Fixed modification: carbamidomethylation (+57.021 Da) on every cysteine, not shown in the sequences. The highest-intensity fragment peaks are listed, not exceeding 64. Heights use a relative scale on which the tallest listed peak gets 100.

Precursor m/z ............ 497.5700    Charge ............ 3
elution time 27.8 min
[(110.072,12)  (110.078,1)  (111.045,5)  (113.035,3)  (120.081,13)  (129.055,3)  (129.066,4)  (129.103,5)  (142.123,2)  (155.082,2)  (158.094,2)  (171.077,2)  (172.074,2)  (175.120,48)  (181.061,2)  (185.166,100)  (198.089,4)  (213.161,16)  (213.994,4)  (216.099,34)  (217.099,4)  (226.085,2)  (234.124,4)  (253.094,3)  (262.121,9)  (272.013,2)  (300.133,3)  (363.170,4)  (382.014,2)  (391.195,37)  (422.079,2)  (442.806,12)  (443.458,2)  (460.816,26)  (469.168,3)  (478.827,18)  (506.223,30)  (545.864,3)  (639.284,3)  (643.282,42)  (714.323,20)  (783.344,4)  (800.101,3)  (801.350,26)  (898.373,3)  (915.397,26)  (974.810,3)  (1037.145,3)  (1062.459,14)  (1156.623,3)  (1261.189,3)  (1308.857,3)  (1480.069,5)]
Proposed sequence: VITN(deam)FNSAHDTDR
Chance of being right: 80%
Alternatives: VITNFNSAHDTDR isolated at M+1 (20%)
Deamidation and a 13C precursor both add about 1 Da.
Taxon: Homo sapiens | Observed mass: 1489.688 Da
Identified fragments (top candidate):
[(110.072,12) [immonium H]  (110.078,1) [?]  (111.045,5) [?]  (113.035,3) [?]  (120.081,13) [immonium F]  (129.055,3) [?]  (129.066,4) [?]  (129.103,5) [?]  (142.123,2) [?]  (155.082,2) [?]  (158.094,2) [y_1-NH3]  (171.077,2) [?]  (172.074,2) [?]  (175.120,48) [y_1]  (181.061,2) [?]  (185.166,100) [a_2]  (198.089,4) [?]  (213.161,16) [b_2]  (213.994,4) [?]  (216.099,34) [?]  (217.099,4) [?]  (226.085,2) [?]  (234.124,4) [internal FN-CO]  (253.094,3) [internal HD]  (262.121,9) [internal FN]  (272.013,2) [?]  (300.133,3) [?]  (363.170,4) [?]  (382.014,2) [?]  (391.195,37) [y_3]  (422.079,2) [?]  (442.806,12) [?]  (443.458,2) [?]  (460.816,26) [?]  (469.168,3) [internal HDTD]  (478.827,18) [?]  (506.223,30) [y_4]  (545.864,3) [?]  (639.284,3) [?]  (643.282,42) [y_5]  (714.323,20) [y_6]  (783.344,4) [y_7-H2O]  (800.101,3) [?]  (801.350,26) [y_7]  (898.373,3) [y_8-NH3]  (915.397,26) [y_8]  (974.810,3) [?]  (1037.145,3) [?]  (1062.459,14) [y_9]  (1156.623,3) [?]  (1261.189,3) [?]  (1308.857,3) [?]  (1480.069,5) [?]]

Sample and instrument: Sampled organism(s): Homo sapiens. The digesting enzyme was trypsin. The fragments were produced by HCD.